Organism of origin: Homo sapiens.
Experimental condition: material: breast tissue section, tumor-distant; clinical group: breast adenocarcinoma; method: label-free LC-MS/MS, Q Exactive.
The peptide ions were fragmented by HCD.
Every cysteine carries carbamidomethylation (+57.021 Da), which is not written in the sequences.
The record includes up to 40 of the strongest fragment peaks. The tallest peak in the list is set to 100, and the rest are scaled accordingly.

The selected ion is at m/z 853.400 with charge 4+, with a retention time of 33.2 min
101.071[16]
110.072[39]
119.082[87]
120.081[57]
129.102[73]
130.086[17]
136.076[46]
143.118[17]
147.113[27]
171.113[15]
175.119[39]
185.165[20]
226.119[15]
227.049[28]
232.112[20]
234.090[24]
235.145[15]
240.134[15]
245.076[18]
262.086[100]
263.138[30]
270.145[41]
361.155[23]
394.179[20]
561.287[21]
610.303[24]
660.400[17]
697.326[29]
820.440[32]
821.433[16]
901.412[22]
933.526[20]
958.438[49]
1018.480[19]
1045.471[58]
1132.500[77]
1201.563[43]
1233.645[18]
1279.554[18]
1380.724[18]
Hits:
- (+42.01)-GGGCGGGGGVSSLRISSSKGSLGGGFSSGGFSGGSFSR - 0.60
Neutral mass: 3409.571 Da
Peak labels: [(120.08, "immonium F"), (175.12, "y1"), (610.30, "y6"), (697.33, "y7"), (901.41, "y9"), (958.44, "y10"), (1045.47, "y11"), (1132.50, "y12"), (1279.55, "y13")]